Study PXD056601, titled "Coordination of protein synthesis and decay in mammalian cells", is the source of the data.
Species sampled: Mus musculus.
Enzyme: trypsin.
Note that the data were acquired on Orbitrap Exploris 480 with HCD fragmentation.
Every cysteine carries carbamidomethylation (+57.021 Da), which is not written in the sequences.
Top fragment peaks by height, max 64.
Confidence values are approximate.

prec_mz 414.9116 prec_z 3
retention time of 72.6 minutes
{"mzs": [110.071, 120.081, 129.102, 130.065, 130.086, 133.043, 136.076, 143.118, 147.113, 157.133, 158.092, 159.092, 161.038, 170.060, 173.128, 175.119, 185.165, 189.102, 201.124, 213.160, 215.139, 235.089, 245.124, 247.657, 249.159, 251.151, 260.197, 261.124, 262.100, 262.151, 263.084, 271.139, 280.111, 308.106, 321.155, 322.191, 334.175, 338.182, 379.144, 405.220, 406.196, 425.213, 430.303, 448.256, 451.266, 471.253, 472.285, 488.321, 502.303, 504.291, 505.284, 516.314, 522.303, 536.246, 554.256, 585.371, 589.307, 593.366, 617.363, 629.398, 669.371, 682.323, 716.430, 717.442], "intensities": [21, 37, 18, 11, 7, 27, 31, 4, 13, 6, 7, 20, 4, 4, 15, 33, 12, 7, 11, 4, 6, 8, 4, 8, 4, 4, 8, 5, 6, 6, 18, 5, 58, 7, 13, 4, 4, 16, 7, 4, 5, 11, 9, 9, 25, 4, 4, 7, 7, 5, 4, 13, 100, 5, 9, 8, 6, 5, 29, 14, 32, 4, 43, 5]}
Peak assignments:
147.113,y1
260.197,y2
430.303,y4
593.366,y5
322.191,b3
522.303,b5
129.102,y1-H2O
130.086,y1-NH3
405.220,b4-H2O
504.291,b5-H2O
157.133,a2
334.175,internal YGL
338.182,internal HTV
451.266,internal LHTV
110.071,imm. H
136.076,imm. Y
Likeliest peptide: ALHTVQYGLLK
Conf.: near certain
Modified residues: none; Calculated monoisotopic mass: 1241.7132 Da; Precursor mass error: -0.2 ppm; Bond coverage: 6 of 10; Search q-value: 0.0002; Measured neutral mass: 1241.713 Da; Order not fixed by the main ion series: A1-H3, T4-V5, G8-L9